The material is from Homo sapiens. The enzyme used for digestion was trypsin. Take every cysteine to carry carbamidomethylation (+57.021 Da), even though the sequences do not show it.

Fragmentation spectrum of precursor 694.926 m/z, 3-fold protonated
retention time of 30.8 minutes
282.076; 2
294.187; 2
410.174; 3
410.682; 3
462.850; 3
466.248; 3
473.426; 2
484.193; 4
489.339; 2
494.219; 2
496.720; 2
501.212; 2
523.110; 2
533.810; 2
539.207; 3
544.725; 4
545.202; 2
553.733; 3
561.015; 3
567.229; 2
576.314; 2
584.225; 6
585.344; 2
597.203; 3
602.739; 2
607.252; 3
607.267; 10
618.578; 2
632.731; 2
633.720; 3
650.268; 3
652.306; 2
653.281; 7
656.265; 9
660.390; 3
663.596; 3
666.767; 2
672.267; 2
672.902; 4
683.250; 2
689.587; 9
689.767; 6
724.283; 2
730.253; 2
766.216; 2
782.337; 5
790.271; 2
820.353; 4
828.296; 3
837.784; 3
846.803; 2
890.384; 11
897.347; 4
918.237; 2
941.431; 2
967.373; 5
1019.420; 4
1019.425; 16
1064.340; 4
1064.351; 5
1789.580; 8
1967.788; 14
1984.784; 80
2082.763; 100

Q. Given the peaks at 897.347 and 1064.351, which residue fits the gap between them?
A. The gap comes to 167.004. The residue that fits is serine (S) with phosphorylation, residue mass 166.998.

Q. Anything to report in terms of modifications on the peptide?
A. Yes, the peptide carries phosphorylation on Y2 and phosphorylation on S9.

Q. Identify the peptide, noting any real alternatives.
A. IY(ph)HLPDAES(ph)DEDEDFK (99%)

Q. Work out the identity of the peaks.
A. [(294.187, "y(2)+"), (410.174, "b(6)++"), (501.212, "b(8)-H2O++"), (544.725, "b(9)-H3PO4++"), (597.203, "y(9)++"), (607.267, "b(4)+"), (653.281, "y(5)+"), (666.767, "b(11)-H3PO4++"), (689.767, "y(12)-H3PO4++"), (724.283, "b(12)-H3PO4++"), (730.253, "y(12)-NH3++"), (837.784, "b(13)++"), (890.384, "b(7)+"), (897.347, "y(7)+"), (1019.425, "b(8)+"), (1064.351, "y(8)+"), (1789.580, "b(14)+"), (2082.763, "precursor+")]

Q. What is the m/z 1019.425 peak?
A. m/z 1019.425 is assigned as b(8)+, that is, the first 8 residues (IYHLPDAE), charge 1+.

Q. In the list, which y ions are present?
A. y2, y5, y7, y8 and y9.

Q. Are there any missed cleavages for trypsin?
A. Zero missed sites.

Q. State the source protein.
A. Septin-2 (SEPTIN2, Q15019), residues 210 to 225.